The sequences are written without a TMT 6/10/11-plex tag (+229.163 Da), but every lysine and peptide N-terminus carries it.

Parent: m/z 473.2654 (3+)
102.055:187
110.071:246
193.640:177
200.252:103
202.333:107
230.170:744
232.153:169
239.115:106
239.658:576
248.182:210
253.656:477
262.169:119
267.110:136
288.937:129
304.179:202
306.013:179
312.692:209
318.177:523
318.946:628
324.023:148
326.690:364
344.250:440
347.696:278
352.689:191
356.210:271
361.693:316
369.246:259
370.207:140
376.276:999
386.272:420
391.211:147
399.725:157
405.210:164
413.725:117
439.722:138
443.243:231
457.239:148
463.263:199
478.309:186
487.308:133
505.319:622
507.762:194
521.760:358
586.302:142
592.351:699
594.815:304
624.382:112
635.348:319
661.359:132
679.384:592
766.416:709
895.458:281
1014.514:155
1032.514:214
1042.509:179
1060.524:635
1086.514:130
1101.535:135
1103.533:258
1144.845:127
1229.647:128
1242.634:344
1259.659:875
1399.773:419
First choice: HRSESSEK (prob. 60%); HRSESESK (prob. 15%); anything else (prob. 25%)
Precursor neutral mass: 1416.774 Da
Annotated peaks (top candidate): 102.055 = E immonium; 110.071 = H immonium; 230.170 = cleaved tag; 253.656 = b2-17^2; 262.169 = b2^2; 361.693 = b4-17^2; 370.207 = b4^2; 376.276 = y1; 405.210 = b5-17^2; 413.725 = b5^2; 439.722 = y6-17^2; 457.239 = b6^2; 487.308 = y2-18; 505.319 = y2; 521.760 = b7^2; 592.351 = y3; 679.384 = y4; 895.458 = y6; 1014.514 = a7; 1042.509 = b7

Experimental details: Organism of origin: Canis lupus familiaris. Experimental condition: strain: MDCK-II. Cleavage enzyme: trypsin. Instrument of acquisition: Orbitrap Fusion Lumos.